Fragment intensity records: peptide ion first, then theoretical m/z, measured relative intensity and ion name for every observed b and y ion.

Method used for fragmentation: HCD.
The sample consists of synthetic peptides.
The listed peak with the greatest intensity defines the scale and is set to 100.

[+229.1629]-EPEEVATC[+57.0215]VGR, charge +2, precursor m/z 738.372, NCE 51
* 175.119 -> 66 y1
* 232.140 -> 21 y2
* 359.213 -> 100 b1
* 456.266 -> 12 b2
* 491.239 -> 11 y4
* 585.308 -> 47 b3
* 592.287 -> 8 y5
* 663.324 -> 10 y6
* 714.351 -> 95 b4
* 762.393 -> 11 y7
* 813.419 -> 18 b5
* 884.456 -> 8 b6
* 891.435 -> 6 y8
* 985.504 -> 1 b7
* 1020.478 -> 4 y9
* 1117.531 -> 5 y10

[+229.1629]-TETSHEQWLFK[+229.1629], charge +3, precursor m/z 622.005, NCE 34
* 376.276 -> 40 y1
* 393.203 -> 36 b5^2+
* 457.724 -> 71 b6^2+
* 460.260 -> 5 b2
* 521.754 -> 100 b7^2+
* 523.344 -> 97 y2
* 561.308 -> 6 b3
* 608.837 -> 2 y7^2+
* 614.793 -> 28 b8^2+
* 636.428 -> 65 y3
* 648.340 -> 38 b4
* 671.335 -> 16 b9^2+
* 767.399 -> 3 y10^2+
* 785.399 -> 14 b5
* 822.508 -> 41 y4
* 914.442 -> 15 b6
* 950.566 -> 11 y5
* 1042.500 -> 3 b7
* 1079.609 -> 5 y6

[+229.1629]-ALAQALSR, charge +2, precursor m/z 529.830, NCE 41
* 175.119 -> 82 y1
* 262.151 -> 12 y2
* 301.207 -> 47 b1
* 375.235 -> 7 y3
* 414.291 -> 42 b2
* 446.272 -> 11 y4
* 485.328 -> 59 b3
* 574.331 -> 9 y5
* 613.387 -> 100 b4
* 645.368 -> 24 y6
* 684.424 -> 89 b5
* 758.452 -> 30 y7
* 797.508 -> 14 b6

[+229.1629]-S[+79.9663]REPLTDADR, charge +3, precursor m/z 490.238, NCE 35
* 175.119 -> 100 y1
* 181.095 -> 3 y3^2+
* 277.138 -> 10 b2^2+
* 290.146 -> 3 y2
* 341.660 -> 14 b3^2+
* 361.183 -> 60 y3
* 390.186 -> 4 b4^2+
* 394.201 -> 4 y7^2+
* 397.169 -> 16 b1
* 446.728 -> 6 b5^2+
* 476.210 -> 21 y4
* 554.766 -> 11 b7^2+
* 577.258 -> 44 y5
* 647.798 -> 6 b9^2+
* 690.342 -> 9 y6
* 787.394 -> 52 y7
* 916.437 -> 6 y8

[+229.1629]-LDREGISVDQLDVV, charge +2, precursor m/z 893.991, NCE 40
* 217.155 -> 4 y2
* 343.254 -> 4 b1
* 458.281 -> 9 b2
* 500.785 -> 9 b7^2+
* 550.319 -> 5 b8^2+
* 607.833 -> 100 b9^2+
* 614.382 -> 2 b3
* 671.862 -> 25 b10^2+
* 728.404 -> 5 b11^2+
* 743.425 -> 2 b4
* 785.917 -> 40 b12^2+
* 800.446 -> 1 b5
* 913.530 -> 2 b6
* 1000.562 -> 3 b7
* 1099.631 -> 2 b8
* 1214.658 -> 15 b9
* 1329.701 -> 1 y12
* 1342.716 -> 4 b10
* 1570.827 -> 3 b12